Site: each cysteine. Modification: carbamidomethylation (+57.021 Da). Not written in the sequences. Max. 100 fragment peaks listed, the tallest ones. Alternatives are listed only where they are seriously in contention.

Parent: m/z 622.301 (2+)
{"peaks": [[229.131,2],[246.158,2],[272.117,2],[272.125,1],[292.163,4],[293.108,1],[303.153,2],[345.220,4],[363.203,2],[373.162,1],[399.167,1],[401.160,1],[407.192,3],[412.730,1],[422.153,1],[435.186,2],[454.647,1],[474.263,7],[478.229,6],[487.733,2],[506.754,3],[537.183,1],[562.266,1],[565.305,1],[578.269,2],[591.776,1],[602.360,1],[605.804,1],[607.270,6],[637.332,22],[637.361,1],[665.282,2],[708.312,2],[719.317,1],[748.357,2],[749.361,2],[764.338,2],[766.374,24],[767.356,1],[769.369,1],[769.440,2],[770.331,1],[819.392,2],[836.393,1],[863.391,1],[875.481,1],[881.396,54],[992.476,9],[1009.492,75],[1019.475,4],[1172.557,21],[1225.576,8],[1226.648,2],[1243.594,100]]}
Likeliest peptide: AYKDEYEVAR 99%
PTMs: none | Organism: Caulobacter vibrioides | Order not shown by the fragments: A9-R10
Annotation:
- 1243.594: prec
- 1009.492: y8
- 881.396: y7
- 766.374: y6
- 637.332: y5
- 1172.557: y9
- 992.476: y8-NH3
- 474.263: y4
- 478.229: b4
- 607.270: b5
- 292.163: internal-YK
- 345.220: y3
- 407.192: internal-YKD
- 229.131: y2-NH3
- 246.158: y2
- 363.203: b3
- 749.361: y6-NH3
- 578.269: y9-NH3²⁺
- 748.357: y6-H2O
- 422.153: internal-EYE
- 770.331: b6
- 537.183: internal-DEYE
- 863.391: y7-H2O

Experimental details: Sample organism: Caulobacter vibrioides NA1000. Conditions of this sample: strain: NA1000; material: whole cells. The peptides result from digestion with trypsin. The mass spectrometer used for acquisition was timsTOF Pro.